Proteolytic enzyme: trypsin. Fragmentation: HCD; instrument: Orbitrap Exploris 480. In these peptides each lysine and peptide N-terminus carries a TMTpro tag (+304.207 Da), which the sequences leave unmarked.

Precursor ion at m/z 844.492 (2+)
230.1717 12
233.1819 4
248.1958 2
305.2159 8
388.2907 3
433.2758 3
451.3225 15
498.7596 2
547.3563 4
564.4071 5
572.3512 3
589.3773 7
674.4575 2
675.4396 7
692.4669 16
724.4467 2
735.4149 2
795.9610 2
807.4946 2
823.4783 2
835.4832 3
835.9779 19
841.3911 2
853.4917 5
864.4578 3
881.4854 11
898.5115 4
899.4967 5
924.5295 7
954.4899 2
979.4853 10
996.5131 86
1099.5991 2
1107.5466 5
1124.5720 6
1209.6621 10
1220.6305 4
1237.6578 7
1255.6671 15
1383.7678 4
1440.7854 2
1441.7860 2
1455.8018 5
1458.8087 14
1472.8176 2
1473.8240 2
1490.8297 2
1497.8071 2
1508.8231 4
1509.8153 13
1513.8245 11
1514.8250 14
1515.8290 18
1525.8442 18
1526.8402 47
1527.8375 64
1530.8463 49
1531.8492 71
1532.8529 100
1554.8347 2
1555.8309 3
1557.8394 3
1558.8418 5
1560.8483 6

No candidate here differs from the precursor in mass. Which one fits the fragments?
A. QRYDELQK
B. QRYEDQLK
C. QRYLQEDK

(B)
Matched ions (b and y): 8 for A, 12 for B and 5 for C.

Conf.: 0.99
Peak labels: 996.51 [b5]; 835.98 [p-NH3++]; 692.47 [y3]; 451.32 [y1]; 881.49 [b4]; 1209.66 [a7]; 979.49 [b5-NH3]; 305.22 [whole tag]; 589.38 [b2]; 1237.66 [b7]; 675.44 [y3-NH3]; 1124.57 [b6]; 1107.55 [b6-NH3]; 853.49 [a4]; 564.41 [y2]; 1220.63 [b7-NH3]; 433.28 [b1]; 572.35 [b2-NH3]; 864.46 [b4-NH3]; 835.48 [p-H2O++]; 1099.60 [y6]; 807.49 [y4]; 735.41 [b3-NH3]; 724.45 [a3]; 498.76 [b5++]; 674.46 [y3-H2O]